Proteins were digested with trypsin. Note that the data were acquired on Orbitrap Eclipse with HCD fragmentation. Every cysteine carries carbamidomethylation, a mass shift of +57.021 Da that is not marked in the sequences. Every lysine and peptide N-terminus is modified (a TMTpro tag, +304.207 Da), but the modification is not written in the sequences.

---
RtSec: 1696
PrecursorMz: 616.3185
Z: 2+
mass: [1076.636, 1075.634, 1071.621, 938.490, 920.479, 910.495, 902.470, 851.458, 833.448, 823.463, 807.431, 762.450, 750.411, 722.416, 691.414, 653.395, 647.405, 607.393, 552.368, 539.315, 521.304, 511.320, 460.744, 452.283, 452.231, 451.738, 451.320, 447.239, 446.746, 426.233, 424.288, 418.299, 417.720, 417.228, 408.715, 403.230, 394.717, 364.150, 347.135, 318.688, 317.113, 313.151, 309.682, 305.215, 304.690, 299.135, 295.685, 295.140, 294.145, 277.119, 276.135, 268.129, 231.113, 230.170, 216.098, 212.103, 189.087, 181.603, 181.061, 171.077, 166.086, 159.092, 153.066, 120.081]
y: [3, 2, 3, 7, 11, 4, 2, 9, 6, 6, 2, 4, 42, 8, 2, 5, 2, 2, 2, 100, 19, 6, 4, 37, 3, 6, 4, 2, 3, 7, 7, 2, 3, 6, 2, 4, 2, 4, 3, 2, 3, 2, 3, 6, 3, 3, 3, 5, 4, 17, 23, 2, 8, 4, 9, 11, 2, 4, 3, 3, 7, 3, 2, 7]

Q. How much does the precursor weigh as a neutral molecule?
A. 1230.622 Da; that is (m/z − 1.00728) times 2.

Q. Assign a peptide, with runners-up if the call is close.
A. FSPNTSQF
Probability: 99%

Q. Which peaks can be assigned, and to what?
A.
mz,ion
120.081,imm(F)
166.086,y1
171.077,int. TS-H2O
189.087,int. TS
212.103,int. PN
216.098,int. NT
276.135,y2-H2O
277.119,y2-NH3
294.145,y2
295.140,int. PNT-H2O
299.135,int. SPN
305.215,intact tag
313.151,int. PNT
364.150,y3-NH3
424.288,a1
452.283,b1
511.320,a2
521.304,b2-H2O
539.315,b2
722.416,a4
750.411,b4
823.463,a5
833.448,b5-H2O
851.458,b5
910.495,a6
920.479,b6-H2O
938.490,b6